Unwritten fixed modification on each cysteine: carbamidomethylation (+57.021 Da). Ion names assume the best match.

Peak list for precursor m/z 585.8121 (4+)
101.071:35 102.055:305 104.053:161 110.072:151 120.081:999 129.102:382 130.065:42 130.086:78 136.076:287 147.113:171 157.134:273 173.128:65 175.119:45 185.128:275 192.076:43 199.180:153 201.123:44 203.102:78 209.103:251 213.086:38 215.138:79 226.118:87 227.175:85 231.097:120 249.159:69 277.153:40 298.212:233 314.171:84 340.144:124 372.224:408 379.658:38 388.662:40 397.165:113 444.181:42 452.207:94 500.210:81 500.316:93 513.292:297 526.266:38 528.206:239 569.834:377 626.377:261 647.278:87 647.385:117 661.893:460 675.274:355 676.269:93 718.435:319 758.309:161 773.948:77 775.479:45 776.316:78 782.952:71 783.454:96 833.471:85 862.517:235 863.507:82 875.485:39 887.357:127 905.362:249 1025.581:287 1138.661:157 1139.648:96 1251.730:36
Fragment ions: immonium Q (101.071), immonium E (102.055), immonium M (104.053), immonium H (110.072), immonium F (120.081), y1-H2O (129.102), y1-NH3 (130.086), immonium Y (136.076), y1 (147.113), internal LA-CO (157.134), internal LA (185.128), internal IL-CO (199.180), internal TE-CO (203.102), b2 (209.103), internal TE-H2O (213.086), internal PQ (226.118), internal IL (227.175), internal TE (231.097), internal LY-CO (249.159), internal LY (277.153), internal LAI (298.212), internal ELA (314.171), b3 (340.144), y3 (372.224), b7-H2O++ (379.658), b7++ (388.662), b4 (397.165), b8-H2O++ (444.181), a5 (500.210), y4 (500.316), y8++ (513.292), internal YSKF (526.266), b5 (528.206), y9++ (569.834), y10++ (626.377), a6 (647.278), y5 (647.385), y11++ (661.893), b6 (675.274), y12++ (718.435), b7-H2O (758.309), y13-H2O++ (773.948), y6 (775.479), b7 (776.316), y13++ (782.952), y13++ M+1 (783.454), y14++ (833.471), y7 (862.517), b8-H2O (887.357), b8 (905.362), y8 (1025.581), y9 (1138.661), y10 (1251.730)
Rank 1: AHMGMFTELAILYSKFKPQK
Assignment confidence: 99%
Modified residues: none
Formula: C109H170N26O27S2
Calculated mass: 2339.2170 Da
Precursor error: +1.0 ppm
Backbone bonds with an ion: 17 of 19
Measured neutral mass: 2339.219 Da
Residues the ladder does not order: A1-H2, P18-Q19

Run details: Sample from Homo sapiens. Experimental condition: material: ejaculated spermatozoa. Protease: trypsin. The data were collected using HCD fragmentation.